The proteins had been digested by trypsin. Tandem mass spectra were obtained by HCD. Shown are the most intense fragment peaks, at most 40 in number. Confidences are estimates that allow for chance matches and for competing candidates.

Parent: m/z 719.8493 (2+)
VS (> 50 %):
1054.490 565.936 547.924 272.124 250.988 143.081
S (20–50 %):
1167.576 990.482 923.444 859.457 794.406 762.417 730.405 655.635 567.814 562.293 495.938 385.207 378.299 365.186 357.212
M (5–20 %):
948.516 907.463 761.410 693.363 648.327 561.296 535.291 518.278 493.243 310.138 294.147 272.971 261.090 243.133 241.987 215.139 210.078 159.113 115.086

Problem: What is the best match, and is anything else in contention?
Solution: AAEIMETSIQAM[+15.9949]K - near certain

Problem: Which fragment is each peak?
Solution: 272.124 is b3, 1054.490 is y9, 143.081 is b2, 923.444 is y8, 794.406 is y7, 365.186 is y3, 730.405 is y7-CH4SO, 1167.576 is y10, 357.212 is a4, 385.207 is b4, 859.457 is y8-CH4SO, 215.139 is int(EI-CO), 115.086 is a2, 693.363 is y6, 294.147 is y2, 493.243 is y4, 261.090 is int(ME), 243.133 is int(EI)

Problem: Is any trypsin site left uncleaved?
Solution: None were missed.

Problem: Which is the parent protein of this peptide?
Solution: Thyroid peroxidase (TPO, P07202), residues 90 to 102.

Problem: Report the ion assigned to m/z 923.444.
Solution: The peak at m/z 923.444 comes from y8, that is, the last 8 residues (ETSIQAMK), charge 1+.